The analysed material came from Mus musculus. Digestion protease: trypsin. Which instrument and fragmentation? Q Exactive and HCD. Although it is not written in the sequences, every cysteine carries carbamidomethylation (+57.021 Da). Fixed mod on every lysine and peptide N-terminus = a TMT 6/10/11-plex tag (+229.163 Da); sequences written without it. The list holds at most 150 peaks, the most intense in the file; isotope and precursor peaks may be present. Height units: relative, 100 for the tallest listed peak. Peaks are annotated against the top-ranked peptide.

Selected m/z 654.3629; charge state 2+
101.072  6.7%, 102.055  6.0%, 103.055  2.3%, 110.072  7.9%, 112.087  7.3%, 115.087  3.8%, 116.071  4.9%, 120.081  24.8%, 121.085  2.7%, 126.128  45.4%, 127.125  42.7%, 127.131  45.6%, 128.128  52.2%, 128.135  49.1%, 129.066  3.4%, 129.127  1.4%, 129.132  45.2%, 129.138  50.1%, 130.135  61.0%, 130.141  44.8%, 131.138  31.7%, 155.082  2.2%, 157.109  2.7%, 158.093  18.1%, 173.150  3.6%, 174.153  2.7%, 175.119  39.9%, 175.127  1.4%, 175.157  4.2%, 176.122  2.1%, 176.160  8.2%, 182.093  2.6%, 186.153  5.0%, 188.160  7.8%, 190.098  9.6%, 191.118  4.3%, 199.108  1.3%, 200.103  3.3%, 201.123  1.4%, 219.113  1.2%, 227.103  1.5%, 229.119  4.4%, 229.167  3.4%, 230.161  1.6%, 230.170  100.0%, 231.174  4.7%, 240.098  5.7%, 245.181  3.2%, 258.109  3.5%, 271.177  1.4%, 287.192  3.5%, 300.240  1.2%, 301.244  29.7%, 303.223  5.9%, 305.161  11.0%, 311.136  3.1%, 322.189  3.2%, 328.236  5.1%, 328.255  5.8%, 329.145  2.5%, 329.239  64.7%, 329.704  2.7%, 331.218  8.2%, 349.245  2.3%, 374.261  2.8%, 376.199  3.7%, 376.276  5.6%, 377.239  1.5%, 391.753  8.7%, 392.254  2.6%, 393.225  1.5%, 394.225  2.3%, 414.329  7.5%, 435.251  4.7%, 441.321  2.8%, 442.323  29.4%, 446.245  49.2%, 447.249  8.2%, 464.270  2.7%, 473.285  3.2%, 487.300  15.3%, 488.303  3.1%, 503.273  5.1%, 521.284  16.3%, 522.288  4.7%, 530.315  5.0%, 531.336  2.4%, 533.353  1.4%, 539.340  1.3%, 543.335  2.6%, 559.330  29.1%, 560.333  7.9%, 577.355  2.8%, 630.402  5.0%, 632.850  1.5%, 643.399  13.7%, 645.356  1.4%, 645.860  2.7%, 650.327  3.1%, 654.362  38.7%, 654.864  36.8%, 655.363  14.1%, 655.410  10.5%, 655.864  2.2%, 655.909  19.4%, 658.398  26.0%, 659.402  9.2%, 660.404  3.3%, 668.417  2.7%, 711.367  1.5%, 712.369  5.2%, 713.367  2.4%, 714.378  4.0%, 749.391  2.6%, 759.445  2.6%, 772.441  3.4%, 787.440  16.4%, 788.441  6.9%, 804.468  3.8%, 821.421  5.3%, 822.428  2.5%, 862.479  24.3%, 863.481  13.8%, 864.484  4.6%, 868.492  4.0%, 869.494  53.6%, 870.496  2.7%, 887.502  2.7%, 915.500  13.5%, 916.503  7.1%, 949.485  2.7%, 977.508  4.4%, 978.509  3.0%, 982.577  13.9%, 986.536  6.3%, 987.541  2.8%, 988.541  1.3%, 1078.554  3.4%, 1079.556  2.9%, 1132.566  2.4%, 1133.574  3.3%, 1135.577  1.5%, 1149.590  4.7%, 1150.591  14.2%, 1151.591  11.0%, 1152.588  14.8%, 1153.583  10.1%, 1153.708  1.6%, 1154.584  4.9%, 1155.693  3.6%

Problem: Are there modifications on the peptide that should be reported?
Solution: None.

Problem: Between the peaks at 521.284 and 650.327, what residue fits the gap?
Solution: That is a gap of 129.043, so it matches glutamate (E) (residue mass 129.043).

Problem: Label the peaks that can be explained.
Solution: 175.119 y1 +R; 322.189 y2 +F; 393.225 y3 +A; 521.284 y4 +Q; 650.327 y5 +E; 749.391 y6 +V; 862.479 y7 +L; 977.508 y8 +D; 331.218 b1 +T; 446.245 b2 +D; 559.330 b3 +L; 658.398 b4 +V; 787.440 b5 +E; 915.500 b6 +Q; 986.536 b7 +A; 157.109 y1-H2O; 158.093 y1-NH3; 305.161 y2-NH3; 376.199 y3-NH3; 503.273 y4-H2O; 303.223 a1; 531.336 a3; 630.402 a4; 759.445 a5; 887.502 a6; 645.356 p-H2O++; 654.362 p++; 311.136 int EQA-H2O; 329.145 int EQA; 101.072 immonium Q; 102.055 immonium E; 112.087 immonium R-NH3; 120.081 immonium F; 230.170 tag ion; 126.128 tag reporter; 127.125 tag reporter; 127.131 tag reporter; 128.128 tag reporter; 128.135 tag reporter; 129.127 tag reporter; 129.132 tag reporter; 129.138 tag reporter; 130.135 tag reporter; 130.141 tag reporter; 131.138 tag reporter; 121.085 immonium F isotope; 176.122 y1 isotope; 231.174 tag ion isotope; 447.249 b2 isotope; 522.288 y4 isotope; 560.333 b3 isotope; 654.864 p++ isotope; 655.363 p++ 2nd isotope; 655.864 p++ 3rd isotope; 659.402 b4 isotope; 660.404 b4 2nd isotope; 788.441 b5 isotope; 863.481 y7 isotope; 864.484 y7 2nd isotope; 916.503 b6 isotope; 978.509 y8 isotope; 987.541 b7 isotope; 988.541 b7 2nd isotope

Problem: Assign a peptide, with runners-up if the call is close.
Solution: TDLVEQAFR
How sure: high

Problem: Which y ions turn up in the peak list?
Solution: y1, y2, y3, y4, y5, y6, y7 and y8.

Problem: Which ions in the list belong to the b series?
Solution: b1, b2, b3, b4, b5, b6 and b7.